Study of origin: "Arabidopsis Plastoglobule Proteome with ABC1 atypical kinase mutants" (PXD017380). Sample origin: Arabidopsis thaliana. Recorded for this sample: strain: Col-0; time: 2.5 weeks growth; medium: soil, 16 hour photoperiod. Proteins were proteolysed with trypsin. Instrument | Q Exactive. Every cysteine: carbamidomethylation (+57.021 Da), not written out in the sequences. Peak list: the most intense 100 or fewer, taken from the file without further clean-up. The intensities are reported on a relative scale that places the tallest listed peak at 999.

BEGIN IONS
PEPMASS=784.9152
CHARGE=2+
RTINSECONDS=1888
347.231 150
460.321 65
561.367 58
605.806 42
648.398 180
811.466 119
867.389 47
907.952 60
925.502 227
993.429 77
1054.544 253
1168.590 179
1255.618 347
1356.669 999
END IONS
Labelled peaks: 347.231 (y3+), 460.321 (y4+), 561.367 (y5+), 648.398 (y6+), 811.466 (y7+), 925.502 (y8+), 1054.544 (y9+), 1168.590 (y10+), 1255.618 (y11+), 1356.669 (y12+)
Candidate peptides:
#1 IVTSNENYSTILSK: 99%
PTMs: none; Molecular formula: C68H113N17O25; Explained intensity: 92%; Bonds covered: 10 of 13; Precursor neutral mass: 1567.816 Da